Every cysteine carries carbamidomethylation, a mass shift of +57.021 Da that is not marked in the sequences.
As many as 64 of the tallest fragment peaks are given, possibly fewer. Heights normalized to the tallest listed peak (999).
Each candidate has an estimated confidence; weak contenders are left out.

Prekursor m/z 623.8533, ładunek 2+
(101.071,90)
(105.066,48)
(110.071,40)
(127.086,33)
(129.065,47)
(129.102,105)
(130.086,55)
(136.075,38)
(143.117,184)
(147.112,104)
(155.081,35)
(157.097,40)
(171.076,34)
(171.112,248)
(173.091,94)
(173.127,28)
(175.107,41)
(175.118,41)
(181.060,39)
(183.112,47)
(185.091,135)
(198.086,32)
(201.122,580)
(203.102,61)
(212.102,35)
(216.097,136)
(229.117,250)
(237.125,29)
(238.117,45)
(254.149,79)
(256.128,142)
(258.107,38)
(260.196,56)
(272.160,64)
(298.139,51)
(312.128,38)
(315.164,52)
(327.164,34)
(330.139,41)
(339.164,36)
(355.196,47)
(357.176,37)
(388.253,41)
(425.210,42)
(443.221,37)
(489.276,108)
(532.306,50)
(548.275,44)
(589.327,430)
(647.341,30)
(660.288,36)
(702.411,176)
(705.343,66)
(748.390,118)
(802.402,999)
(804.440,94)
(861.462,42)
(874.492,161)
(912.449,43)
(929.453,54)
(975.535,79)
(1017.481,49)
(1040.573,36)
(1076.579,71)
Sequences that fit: {"VATTATIGGSGALK": "secure, 99%"}
Formula: C53H95N15O19; Monoisotopic mass: 1245.6929 Da; Error: -0.7 ppm; Share of listed intensity explained: 35%; Precursor neutral mass: 1245.692 Da; Order not shown by the fragments: V1-A2, A5-T6, G9-S10, G11-A12
Explained peaks:
147.112: y1
260.196: y2
388.253: y4
532.306: y6
589.327: y7
702.411: y8
874.492: y10
975.535: y11
1076.579: y12
171.112: b2
272.160: b3
129.102: y1-H2O
130.086: y1-NH3
254.149: b3-H2O
355.196: b4-H2O
143.117: a2
198.086: int. SGA-H2O
216.097: int. SGA
315.164: int. IGGS

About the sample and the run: Digestion was done with trypsin. Spectrometer: Q Exactive. Multiply charged fragments may be listed at their singly charged m/z, since the data were charge-deconvoluted.